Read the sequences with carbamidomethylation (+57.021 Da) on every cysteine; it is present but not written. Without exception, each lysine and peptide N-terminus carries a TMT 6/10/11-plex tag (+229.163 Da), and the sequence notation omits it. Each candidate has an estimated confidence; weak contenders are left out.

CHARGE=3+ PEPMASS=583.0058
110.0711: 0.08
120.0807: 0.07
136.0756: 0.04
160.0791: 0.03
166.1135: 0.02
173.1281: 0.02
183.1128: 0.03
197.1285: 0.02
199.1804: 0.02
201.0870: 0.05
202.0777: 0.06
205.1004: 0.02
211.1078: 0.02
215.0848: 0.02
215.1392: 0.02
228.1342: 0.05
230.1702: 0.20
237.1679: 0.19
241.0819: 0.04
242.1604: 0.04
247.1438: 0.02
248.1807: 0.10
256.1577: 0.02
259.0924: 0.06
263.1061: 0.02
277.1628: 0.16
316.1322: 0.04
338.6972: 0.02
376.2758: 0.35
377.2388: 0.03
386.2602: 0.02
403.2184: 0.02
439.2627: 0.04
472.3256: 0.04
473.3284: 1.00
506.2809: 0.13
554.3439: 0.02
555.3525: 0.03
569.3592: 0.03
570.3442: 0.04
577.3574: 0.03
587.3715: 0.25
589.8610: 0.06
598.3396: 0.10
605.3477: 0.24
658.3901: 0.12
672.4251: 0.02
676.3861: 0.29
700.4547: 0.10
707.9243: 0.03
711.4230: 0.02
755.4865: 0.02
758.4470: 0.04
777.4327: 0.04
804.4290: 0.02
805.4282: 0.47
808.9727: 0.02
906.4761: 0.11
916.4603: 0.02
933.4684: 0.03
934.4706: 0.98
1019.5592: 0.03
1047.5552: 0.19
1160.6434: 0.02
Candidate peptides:
  FEVAEEILNPK (99%)
Chemical formula: C75[13C]8H133N15[15N]2O23 | Mass error: -0.8 ppm | Share of listed intensity explained: 78% | Backbone bonds with an ion: 10 of 10 | Observed mass: 1745.996 Da | Order taken from the database: none
Peak identities: 120.08 F immonium; 201.09 int AE; 228.13 int LN; 230.17 whole tag; 237.17 y2++; 241.08 int EE-H2O; 259.09 int EE; 376.28 y1+; 377.24 b1+; 473.33 y2+; 506.28 b2+; 569.36 y3-H2O+; 570.34 y3-NH3+; 577.36 a3+; 587.37 y3+; 605.35 b3+; 676.39 b4+; 700.45 y4+; 777.43 a5+; 805.43 b5+; 906.48 a6+; 916.46 b6-H2O+; 934.47 b6+; 1019.56 a7+; 1047.56 b7+; 1160.64 b8+

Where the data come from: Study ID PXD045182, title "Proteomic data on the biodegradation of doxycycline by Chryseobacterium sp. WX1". Sample origin: Chryseobacterium sp. P567. Sample details: strain: WX1; material: cells; time: 24 h; medium: doxycycline degradation medium. Proteolysis: trypsin. The measurements used Orbitrap Exploris 480 as the mass spectrometer and HCD for fragmentation.